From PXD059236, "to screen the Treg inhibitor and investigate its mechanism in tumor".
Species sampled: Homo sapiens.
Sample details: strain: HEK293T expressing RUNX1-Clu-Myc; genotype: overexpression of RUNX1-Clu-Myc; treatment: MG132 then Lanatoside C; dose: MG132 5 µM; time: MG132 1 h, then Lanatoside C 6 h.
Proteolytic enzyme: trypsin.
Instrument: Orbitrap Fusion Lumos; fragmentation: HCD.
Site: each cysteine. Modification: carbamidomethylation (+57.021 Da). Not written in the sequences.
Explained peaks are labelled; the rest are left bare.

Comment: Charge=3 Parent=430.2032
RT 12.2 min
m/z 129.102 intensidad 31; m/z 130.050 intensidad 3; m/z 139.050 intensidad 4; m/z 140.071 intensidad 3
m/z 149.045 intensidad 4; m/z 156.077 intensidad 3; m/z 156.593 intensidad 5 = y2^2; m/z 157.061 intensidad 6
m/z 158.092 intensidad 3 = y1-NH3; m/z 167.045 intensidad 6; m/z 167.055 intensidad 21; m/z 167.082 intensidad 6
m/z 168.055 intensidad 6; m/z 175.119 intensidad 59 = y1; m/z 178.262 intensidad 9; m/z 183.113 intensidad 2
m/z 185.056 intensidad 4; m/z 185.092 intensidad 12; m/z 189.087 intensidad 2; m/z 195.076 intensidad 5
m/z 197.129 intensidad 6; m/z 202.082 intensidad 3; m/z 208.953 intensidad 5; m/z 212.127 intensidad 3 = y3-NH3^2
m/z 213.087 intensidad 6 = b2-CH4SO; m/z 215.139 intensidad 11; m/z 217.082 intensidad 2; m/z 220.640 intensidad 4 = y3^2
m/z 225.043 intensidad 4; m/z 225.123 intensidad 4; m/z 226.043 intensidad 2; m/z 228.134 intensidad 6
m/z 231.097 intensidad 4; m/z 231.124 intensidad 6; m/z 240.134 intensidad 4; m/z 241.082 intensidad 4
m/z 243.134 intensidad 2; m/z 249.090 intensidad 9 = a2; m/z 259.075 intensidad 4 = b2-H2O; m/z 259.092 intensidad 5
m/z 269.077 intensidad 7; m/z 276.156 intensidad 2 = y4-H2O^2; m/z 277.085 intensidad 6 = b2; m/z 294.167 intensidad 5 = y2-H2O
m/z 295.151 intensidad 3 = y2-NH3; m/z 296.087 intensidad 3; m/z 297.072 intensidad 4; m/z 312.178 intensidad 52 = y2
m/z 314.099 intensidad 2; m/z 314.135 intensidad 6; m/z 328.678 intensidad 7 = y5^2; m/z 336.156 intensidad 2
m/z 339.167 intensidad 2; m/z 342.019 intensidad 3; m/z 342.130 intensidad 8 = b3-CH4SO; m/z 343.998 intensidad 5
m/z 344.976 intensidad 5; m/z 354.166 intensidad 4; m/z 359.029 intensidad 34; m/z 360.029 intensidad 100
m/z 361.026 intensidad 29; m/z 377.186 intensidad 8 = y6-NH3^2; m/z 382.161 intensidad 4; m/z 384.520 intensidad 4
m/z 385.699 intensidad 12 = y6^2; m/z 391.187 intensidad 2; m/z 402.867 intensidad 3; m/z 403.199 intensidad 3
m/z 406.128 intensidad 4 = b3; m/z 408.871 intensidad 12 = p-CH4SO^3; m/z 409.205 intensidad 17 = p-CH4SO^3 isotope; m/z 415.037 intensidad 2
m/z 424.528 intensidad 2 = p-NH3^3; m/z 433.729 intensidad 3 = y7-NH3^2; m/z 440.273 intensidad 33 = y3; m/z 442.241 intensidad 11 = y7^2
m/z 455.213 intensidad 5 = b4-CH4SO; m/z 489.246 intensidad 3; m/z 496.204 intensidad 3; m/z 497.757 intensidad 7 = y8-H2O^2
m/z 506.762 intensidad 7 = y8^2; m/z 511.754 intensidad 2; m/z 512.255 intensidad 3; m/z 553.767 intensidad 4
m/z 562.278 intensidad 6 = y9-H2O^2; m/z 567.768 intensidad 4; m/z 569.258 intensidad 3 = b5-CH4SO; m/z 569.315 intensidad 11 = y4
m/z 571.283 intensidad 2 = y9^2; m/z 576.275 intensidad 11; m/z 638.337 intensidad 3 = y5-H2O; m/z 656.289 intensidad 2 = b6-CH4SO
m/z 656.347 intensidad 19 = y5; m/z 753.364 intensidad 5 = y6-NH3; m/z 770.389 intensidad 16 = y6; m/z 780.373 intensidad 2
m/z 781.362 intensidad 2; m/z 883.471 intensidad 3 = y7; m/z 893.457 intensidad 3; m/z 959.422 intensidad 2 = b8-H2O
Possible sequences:
- M(ox)EELNSEKHR - 0.99
Formula: C51H85N17O20S
Theoretical neutral mass: 1287.5877 Da
Mass error: +0.0 ppm
Matched intensity: 45%
Bonds covered: 9 of 9
From protein: Glycogen debranching enzyme (AGL, P35573)
Location: 378-387
Neutral mass: 1287.588 Da
Residues the ladder does not order: none